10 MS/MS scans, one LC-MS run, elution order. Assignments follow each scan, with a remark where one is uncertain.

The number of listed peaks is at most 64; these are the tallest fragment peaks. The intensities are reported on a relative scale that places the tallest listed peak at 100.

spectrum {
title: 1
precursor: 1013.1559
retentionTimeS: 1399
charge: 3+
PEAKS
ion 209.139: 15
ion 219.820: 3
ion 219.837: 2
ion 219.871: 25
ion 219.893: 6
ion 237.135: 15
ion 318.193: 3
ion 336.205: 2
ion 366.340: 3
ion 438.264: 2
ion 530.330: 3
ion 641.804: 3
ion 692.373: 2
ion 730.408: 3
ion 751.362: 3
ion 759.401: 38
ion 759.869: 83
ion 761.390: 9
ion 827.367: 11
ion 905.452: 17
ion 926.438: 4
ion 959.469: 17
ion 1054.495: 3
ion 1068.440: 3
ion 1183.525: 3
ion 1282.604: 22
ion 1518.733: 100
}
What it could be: unassigned

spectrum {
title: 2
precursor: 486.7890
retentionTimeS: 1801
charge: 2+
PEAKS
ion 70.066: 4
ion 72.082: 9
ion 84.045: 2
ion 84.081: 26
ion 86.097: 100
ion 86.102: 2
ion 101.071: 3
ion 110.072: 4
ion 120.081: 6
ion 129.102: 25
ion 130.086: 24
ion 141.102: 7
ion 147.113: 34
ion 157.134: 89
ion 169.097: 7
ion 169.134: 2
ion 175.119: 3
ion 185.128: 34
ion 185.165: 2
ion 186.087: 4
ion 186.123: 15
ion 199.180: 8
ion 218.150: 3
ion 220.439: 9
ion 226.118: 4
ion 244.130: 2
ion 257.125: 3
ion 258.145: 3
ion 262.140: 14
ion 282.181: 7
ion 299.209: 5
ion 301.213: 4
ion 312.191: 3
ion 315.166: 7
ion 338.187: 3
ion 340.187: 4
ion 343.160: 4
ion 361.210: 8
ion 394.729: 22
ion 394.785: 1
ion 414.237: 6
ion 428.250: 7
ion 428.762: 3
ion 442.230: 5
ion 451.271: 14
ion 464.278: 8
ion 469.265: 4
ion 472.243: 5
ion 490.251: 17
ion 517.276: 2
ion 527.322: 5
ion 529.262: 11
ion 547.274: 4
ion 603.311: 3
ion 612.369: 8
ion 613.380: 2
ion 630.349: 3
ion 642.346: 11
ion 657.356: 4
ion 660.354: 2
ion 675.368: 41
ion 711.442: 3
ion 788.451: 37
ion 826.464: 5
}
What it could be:
* ALIK[Carbamidomethyl]EVDK, probability 70%
Peak assignments: 86.097: imm. L/I, 157.134: a2, 675.368: y5, 788.451: y6, 147.113: y1, 185.128: b2, 84.081: imm. K-NH3, 129.102: y1-H2O, 130.086: y1-NH3, 394.729: y6^2+, 490.251: y4, 451.271: y7^2+, 262.140: y2, 529.262: int(K[Carbamidomethyl]EVD), 72.082: imm. V, 612.369: b5, 361.210: y3, 315.166: int(K[Carbamidomethyl]E), 428.250: int(IK[Carbamidomethyl]E), 414.237: int(K[Carbamidomethyl]EV), 472.243: y4-H2O, 826.464: b7, 527.322: int(IK[Carbamidomethyl]EV), 299.209: int(IK[Carbamidomethyl]), 657.356: y5-H2O, 711.442: b6, 338.187: y5^2+, 84.045: imm. E-H2O, 244.130: y2-H2O

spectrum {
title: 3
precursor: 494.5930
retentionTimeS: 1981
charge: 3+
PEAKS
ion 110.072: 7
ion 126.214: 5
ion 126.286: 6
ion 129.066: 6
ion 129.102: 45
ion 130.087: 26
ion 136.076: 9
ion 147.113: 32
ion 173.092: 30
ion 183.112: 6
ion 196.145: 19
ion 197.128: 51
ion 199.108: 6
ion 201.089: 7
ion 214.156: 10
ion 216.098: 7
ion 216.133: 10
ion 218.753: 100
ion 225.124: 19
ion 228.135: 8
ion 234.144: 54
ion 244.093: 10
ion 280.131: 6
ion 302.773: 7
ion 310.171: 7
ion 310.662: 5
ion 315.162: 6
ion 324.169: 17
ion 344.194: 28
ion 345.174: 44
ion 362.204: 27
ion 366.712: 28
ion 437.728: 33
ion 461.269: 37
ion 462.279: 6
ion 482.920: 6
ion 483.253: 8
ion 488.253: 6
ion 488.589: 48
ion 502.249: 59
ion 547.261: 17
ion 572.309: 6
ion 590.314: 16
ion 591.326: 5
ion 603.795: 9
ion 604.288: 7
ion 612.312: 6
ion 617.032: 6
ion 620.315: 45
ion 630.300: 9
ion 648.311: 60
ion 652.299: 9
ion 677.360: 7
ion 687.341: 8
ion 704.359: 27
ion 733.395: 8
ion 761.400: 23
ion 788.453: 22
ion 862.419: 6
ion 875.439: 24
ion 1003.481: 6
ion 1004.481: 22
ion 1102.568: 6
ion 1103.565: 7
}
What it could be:
* QLQH[Carbamidomethyl]TLNEVQSK, probability 75%
Peak assignments: 648.311: b5-NH3, 502.249: b8-H2O^2+, 234.144: y2, 488.589: prec-H2O^3+, 129.102: y1-H2O, 345.174: y3-NH3, 461.269: y4, 437.728: b7-H2O^2+, 147.113: y1, 173.092: y3-NH3^2+, 344.194: y3-H2O, 704.359: y6, 362.204: y3, 130.087: y1-NH3, 875.439: b7-NH3, 761.400: b6-NH3, 1004.481: b8-NH3, 225.124: b2-NH3, 324.169: b5-H2O^2+, 547.261: b4-NH3, 590.314: y5, 214.156: a2, 216.133: y2-H2O, 244.093: int(NE), 228.135: int(LN), 677.360: y11^2+, 110.072: imm. H, 216.098: int(QS), 1103.565: b9-H2O M+1, 572.309: y5-H2O, 1102.568: b9-H2O, 612.312: y10-NH3^2+

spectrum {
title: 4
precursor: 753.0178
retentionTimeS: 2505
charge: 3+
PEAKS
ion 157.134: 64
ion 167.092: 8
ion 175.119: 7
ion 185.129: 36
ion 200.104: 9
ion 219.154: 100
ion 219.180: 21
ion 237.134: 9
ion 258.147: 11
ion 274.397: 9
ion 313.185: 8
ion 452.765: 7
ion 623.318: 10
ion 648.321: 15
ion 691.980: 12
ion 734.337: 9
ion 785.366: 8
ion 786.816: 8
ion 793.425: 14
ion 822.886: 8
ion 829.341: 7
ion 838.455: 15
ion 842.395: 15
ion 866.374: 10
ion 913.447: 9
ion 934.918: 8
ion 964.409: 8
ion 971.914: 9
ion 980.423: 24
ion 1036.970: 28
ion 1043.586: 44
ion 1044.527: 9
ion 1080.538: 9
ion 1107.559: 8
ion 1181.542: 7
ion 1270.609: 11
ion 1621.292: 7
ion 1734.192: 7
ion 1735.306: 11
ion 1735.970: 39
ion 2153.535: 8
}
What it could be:
* ALLNNSHYYHMAH[Carbamidomethyl]SGDLEK, probability 35%
Peak assignments: 157.134: a2, 185.129: b2, 1036.970: y17^2+, 980.423: y16^2+, 842.395: y7, 648.321: y6, 258.147: y2-H2O, 866.374: y14^2+, 913.447: b8, 971.914: y16-NH3^2+, 934.918: b16^2+, 1181.542: y10

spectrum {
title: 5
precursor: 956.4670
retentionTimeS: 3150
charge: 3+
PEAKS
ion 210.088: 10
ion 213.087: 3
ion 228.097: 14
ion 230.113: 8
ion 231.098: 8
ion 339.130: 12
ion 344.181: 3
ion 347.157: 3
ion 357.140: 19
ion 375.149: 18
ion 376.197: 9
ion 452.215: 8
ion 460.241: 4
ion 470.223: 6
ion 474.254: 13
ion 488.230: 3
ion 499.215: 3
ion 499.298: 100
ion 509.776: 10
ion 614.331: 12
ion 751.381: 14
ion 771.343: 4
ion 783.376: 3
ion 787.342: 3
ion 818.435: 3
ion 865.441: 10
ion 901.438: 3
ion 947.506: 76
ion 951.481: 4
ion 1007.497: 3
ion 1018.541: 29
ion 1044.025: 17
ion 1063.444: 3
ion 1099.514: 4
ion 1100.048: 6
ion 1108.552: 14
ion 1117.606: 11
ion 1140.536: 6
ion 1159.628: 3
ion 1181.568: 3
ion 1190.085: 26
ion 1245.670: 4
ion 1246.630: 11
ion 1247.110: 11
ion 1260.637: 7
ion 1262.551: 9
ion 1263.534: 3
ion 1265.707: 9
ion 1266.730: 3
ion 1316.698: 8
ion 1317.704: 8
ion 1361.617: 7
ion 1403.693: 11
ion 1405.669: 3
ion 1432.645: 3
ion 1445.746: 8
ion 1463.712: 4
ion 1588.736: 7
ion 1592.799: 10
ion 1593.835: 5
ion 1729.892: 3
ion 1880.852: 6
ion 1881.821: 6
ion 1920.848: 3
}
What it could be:
* GSTEIYEGQTAHFEAQVAPVHDPNLR with an M+1 precursor, probability 99%
Peak assignments: 499.298: y4, 947.506: y8, 1018.541: y9, 1190.085: y21^2+, 357.140: b4-H2O, 375.149: b4, 1044.025: y19^2+, 751.381: y6, 228.097: b3-H2O, 1108.552: y20^2+, 474.254: y8^2+, 614.331: y5, 1117.606: y10, 1246.630: y22^2+, 1592.799: y14, 865.441: y15^2+, 509.776: y9^2+, 376.197: y6^2+, 1445.746: y13, 1317.704: y12 M+1, 1316.698: y12, 231.098: int(TE), 230.113: int(QT), 1100.048: y20-NH3^2+, 470.223: b5-H2O, 460.241: a5, 1245.670: y11, 951.481: y17^2+, 1181.568: y21-NH3^2+, 213.087: int(DP), 347.157: a4, 488.230: b5, 1729.892: y15, 344.181: int(TEI)

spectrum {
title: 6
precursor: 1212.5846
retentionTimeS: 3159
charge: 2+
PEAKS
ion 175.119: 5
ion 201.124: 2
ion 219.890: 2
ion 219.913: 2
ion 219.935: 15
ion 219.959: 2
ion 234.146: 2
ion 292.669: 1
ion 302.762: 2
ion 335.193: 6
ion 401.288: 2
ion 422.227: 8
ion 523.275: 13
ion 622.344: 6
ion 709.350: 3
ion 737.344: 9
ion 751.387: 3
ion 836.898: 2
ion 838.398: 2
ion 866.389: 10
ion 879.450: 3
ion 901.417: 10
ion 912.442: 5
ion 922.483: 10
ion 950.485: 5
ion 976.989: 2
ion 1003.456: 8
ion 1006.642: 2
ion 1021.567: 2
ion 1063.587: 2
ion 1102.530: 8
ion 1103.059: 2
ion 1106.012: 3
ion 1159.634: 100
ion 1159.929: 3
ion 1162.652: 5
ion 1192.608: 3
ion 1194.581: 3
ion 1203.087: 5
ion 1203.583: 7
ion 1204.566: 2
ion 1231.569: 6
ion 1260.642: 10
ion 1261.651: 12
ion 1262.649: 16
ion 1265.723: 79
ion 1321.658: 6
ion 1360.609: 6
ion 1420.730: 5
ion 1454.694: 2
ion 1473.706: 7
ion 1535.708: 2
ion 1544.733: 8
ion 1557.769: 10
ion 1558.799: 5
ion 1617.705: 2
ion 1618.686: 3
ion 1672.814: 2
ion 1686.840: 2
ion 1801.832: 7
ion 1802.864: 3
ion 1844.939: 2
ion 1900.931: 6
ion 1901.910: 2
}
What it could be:
* LVEEEHEHVEELAQEVTSTSK with an M+1 precursor, probability 99%
Peak assignments: 523.275: y5, 866.389: b7, 1557.769: y14, 901.417: b15^2+, 737.344: b6, 1102.530: b9, 1003.456: b8, 422.227: y4, 1544.733: b13, 1203.583: prec-NH3^2+, 1473.706: b12, 1801.832: b15, 1321.658: y12, 1231.569: b10, 335.193: y3, 1900.931: b16, 622.344: y6, 1360.609: b11, 1420.730: y13, 950.485: y9, 912.442: y16^2+, 1203.087: prec-H2O^2+, 709.350: a6, 751.387: y7, 1106.012: y19^2+, 879.450: y8, 1192.608: y11, 1672.814: b14, 234.146: y2, 1686.840: y15, 836.898: b14^2+, 838.398: a7

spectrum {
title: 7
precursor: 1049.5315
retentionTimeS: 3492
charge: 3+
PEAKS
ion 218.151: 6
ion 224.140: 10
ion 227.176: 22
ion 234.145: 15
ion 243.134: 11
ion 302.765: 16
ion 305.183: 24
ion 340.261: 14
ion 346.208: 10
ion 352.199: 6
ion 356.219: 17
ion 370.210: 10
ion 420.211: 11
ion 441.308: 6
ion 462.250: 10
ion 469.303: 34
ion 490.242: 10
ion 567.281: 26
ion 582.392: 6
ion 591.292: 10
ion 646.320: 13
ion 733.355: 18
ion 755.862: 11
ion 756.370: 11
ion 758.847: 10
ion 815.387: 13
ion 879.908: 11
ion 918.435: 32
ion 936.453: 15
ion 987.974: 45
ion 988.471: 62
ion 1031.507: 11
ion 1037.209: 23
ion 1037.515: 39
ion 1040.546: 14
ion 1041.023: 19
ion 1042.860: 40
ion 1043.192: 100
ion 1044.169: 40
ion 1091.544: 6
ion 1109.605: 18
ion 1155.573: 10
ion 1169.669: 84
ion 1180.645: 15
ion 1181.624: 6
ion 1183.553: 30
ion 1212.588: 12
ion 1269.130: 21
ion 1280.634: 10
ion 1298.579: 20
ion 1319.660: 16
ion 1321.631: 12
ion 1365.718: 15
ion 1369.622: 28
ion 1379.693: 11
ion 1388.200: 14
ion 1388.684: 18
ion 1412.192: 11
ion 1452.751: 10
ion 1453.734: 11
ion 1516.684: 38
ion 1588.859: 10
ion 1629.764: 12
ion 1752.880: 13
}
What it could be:
* QLQHTLNEVQSKLDETNRTLNDFDASK with an M+2 precursor, probability 90%
Peak assignments: 1043.192: prec-NH3^3+, 1042.860: prec-H2O^3+, 567.281: y5, 305.183: y3, 1269.130: y22^2+, 1319.660: y23^2+, 234.145: y2, 1388.200: y24^2+, 1212.588: y21^2+, 756.370: y13^2+ M+1, 1379.693: y24-NH3^2+, 755.862: y13^2+, 420.211: y4, 1412.192: b24-NH3^2+, 591.292: b5-NH3, 370.210: b3, 490.242: b4-NH3, 1155.573: y20^2+, 224.140: b2-H2O, 1280.634: y11, 352.199: b3-H2O

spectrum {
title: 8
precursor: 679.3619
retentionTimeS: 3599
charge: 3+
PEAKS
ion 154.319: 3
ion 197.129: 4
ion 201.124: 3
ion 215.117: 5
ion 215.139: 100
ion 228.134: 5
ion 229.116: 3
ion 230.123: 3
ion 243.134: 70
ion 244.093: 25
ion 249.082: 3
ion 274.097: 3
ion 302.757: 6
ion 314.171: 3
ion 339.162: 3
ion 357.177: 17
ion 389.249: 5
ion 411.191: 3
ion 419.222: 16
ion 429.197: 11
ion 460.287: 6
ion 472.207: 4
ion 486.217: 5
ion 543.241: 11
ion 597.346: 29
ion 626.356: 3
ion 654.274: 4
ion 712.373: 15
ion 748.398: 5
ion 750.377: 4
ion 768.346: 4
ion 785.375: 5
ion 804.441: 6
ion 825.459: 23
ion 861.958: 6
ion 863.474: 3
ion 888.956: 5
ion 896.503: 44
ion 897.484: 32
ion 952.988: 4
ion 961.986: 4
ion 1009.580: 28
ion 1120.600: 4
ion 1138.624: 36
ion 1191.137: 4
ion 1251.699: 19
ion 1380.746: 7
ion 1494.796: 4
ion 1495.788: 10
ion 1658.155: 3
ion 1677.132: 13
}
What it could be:
* NELDLINEYNLRM[Oxidation]LLR with an M+1 precursor, probability 35%
Peak assignments: 896.503: y14^2+, 244.093: b2, 357.177: b3, 472.207: b4, 339.162: b3-H2O

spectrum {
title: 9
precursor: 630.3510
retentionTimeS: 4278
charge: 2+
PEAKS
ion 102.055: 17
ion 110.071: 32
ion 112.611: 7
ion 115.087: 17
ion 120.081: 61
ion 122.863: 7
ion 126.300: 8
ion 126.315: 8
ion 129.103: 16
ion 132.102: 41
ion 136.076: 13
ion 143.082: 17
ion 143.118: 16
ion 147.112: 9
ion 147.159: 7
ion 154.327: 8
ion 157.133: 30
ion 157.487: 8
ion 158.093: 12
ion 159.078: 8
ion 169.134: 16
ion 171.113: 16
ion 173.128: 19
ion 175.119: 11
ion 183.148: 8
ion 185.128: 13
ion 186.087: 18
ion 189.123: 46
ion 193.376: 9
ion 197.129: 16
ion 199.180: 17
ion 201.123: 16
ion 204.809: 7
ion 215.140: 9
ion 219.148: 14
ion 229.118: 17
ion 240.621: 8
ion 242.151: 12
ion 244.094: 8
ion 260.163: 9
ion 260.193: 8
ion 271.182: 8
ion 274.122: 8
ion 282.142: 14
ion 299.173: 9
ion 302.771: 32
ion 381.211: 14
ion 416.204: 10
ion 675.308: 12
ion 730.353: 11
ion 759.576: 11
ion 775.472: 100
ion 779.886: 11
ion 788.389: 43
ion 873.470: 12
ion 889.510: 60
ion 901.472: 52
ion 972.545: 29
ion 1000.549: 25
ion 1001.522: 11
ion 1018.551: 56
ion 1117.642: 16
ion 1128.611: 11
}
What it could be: no reliable match

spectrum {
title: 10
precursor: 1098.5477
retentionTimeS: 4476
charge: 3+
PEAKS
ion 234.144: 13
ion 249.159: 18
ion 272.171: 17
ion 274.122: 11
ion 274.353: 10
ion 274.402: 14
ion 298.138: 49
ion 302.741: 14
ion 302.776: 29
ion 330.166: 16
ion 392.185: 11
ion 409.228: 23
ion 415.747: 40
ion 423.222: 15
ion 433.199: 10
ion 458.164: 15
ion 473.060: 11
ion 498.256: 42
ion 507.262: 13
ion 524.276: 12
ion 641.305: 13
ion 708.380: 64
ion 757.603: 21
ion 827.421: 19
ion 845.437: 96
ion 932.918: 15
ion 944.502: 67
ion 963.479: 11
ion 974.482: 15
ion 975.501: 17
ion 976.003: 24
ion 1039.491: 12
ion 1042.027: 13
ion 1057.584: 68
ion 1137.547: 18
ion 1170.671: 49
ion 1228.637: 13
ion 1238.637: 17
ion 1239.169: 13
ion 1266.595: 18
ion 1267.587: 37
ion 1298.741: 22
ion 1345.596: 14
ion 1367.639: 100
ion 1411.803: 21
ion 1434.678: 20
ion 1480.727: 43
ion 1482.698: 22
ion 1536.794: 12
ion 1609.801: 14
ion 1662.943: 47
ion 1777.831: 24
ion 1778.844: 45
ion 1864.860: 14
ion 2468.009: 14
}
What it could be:
* YIDSNEDHQLEC[Carbamidomethyl]LYTLQLLVHGLEHPR with an M+1 precursor, probability 85%
Peak assignments: 845.437: y7, 1057.584: y9, 944.502: y8, 708.380: y6, 1170.671: y10, 409.228: y3, 1298.741: y11, 1411.803: y12, 827.421: y7-H2O, 249.159: a2, 272.171: y2, 423.222: y7^2+, 1228.637: y20^2+, 392.185: b3

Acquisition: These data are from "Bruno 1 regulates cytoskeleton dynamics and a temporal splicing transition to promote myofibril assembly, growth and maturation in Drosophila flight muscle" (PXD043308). The sample comes from Drosophila melanogaster. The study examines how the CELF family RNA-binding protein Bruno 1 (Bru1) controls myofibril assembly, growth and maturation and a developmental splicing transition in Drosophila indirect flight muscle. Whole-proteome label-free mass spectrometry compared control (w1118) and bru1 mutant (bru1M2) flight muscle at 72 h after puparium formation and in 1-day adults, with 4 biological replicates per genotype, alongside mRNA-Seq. Sample conditions: material: flight muscle. The peptides result from digestion with trypsin. Mass spectrometer Q Exactive HF, fragmentation HCD.